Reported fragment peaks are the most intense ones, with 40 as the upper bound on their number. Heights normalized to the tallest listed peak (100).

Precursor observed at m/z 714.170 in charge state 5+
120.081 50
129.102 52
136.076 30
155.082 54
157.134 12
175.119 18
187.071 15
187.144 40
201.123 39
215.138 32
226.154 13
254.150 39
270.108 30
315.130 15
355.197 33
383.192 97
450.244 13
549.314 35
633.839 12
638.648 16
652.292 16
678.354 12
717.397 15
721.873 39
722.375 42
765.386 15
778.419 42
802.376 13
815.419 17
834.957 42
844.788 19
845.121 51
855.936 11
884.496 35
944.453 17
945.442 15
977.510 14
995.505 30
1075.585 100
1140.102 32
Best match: ITFTGEADQAPGVEPGDIVLLLQEKEHEVFQR with an M+1 precursor (0.90)
Mods: none; Elemental formula: C159H249N41O52; Calculated mass: 3564.8100 Da; Intensity explained: 75%; Protein match: DnaJ homolog subfamily A member 2 (DNAJA2, O60884); Residues: 231-262; Species: Homo sapiens; Residues whose order the peaks leave open: I1-T2, F3-A10, P11-V13, P15-I18, L22-K25, F30-Q31
Annotation: y1 175.119 | y3 450.244 | y4 549.314 | y5 678.354 | y6 815.419 | y7 944.453 | y11++ 721.873 | y12++ 778.419 | y13++ 834.957 | y14++ 884.496 | y18++ 1075.585 | y18+++ 717.397 | y19++ 1140.102 | y22+++ 844.788 | b2 215.138 | b9-H2O 945.442 | a2 187.144 | int PG 155.082 | int GE 187.071 | int PGV 254.150 | int PGD 270.108 | int ADQ 315.130 | int PGVE 383.192 | imm. F 120.081 | y11++ isotope 722.375 | y22+++ isotope 845.121

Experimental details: Source organism: Homo sapiens. Proteolytic enzyme: trypsin. Peptide fragmentation: HCD.